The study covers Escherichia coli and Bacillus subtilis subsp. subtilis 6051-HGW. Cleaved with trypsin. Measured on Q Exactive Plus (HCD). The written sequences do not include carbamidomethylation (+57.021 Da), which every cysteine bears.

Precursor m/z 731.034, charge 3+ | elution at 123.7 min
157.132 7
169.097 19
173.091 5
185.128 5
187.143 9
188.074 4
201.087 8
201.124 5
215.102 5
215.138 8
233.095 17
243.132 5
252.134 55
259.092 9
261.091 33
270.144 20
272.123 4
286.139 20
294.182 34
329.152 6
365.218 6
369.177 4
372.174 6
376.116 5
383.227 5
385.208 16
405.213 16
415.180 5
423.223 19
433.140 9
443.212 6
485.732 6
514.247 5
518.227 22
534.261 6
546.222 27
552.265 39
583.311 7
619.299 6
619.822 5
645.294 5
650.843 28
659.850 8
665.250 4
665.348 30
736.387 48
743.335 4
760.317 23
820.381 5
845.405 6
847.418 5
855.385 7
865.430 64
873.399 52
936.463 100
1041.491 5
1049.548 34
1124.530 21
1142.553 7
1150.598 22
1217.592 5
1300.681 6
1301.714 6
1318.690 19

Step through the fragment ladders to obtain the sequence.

Precursor m/z 731.034 at 3+ works out to 2190.080 Da neutral mass.

We read the y series from the C-terminus, starting from water plus a proton (19.018):
y2 294.182: +275.164 = a gap that could be F + K
y3 423.223: +129.041 = E
y4 552.265: +129.042 = E
y5 665.348: +113.083 = L/I
y6 736.387: +71.039 = A
y7 865.430: +129.043 = E
y8 936.463: +71.033 = A
y9 1049.548: +113.085 = L/I
y10 1150.598: +101.050 = T
y12 1318.690: +168.092 = a gap that could be A + P
Taking the last y ion from MH+ leaves 872.40 = a stretch that the mass alone does not identify

The b series is read from the N-terminus and starts from a proton (1.007):
b2 261.091: +260.084 = a gap that could be E + M
b3 376.116: +115.025 = a mass that would fit D
b4 433.140: +57.024 = G
b5 546.222: +113.082 = L/I
b6 645.294: +99.072 = V
b7 760.317: +115.023 = D
b8 873.399: +113.082 = L/I
b10 1041.491: +168.092 = a gap that could be A + P
b11 1142.553: +101.062 = T

Result: {260.084}{115.025}GLVDL{168.092}TLAEALEE{275.164}, incomplete where a mass is shown. Read L as L or I.

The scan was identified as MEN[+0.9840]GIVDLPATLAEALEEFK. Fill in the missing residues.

- ME: calculated 260.083, observed 260.084
- N[+0.9840]: calculated 115.027, observed 115.025
- PA: calculated 168.090, observed 168.092
- FK: calculated 275.163, observed 275.164
Total: 2190.077 Da calculated, 2190.080 Da from the precursor.

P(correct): 99%
Assigned peaks: 294.182 (y2 +FK) | 423.223 (y3 +E) | 552.265 (y4 +E) | 665.348 (y5 +L) | 736.387 (y6 +A) | 865.430 (y7 +E) | 936.463 (y8 +A) | 1049.548 (y9 +L) | 1150.598 (y10 +T) | 1318.690 (y12 +PA) | 659.850 (y12 2+) | 261.091 (b2 +ME) | 376.116 (b3 +N[+0.9840]) | 433.140 (b4 +G) | 546.222 (b5 +I) | 645.294 (b6 +V) | 760.317 (b7 +D) | 873.399 (b8 +L) | 1041.491 (b10 +PA) | 1142.553 (b11 +T) | 405.213 (y3-H2O) | 534.261 (y4-H2O) | 847.418 (y7-H2O) | 1300.681 (y12-H2O) | 650.843 (y12-H2O 2+) | 855.385 (b8-H2O) | 1124.530 (b11-H2O) | 233.095 (a2) | 518.227 (a5) | 845.405 (a8) | 157.132 (int(LA-CO)) | 169.097 (int(PA)) | 173.091 (int(AT)) | 185.128 (int(LA)) | 187.143 (int(TL-CO)) | 201.087 (int(AE)) | 215.102 (int(VD)) | 215.138 (int(TL)) | 243.132 (int(LE)) | 252.134 (int(PAT-H2O)) | 259.092 (int(EE)) | 270.144 (int(PAT)) | 272.123 (int(AEA)) | 286.139 (int(N[+0.9840]GI)) | 372.174 (int(LEE)) | 383.227 (int(LPAT)) | 385.208 (int(N[+0.9840]GIV)) | 415.180 (int(EN[+0.9840]GI)) | 443.212 (int(EALE)) | 583.311 (int(PATLAE))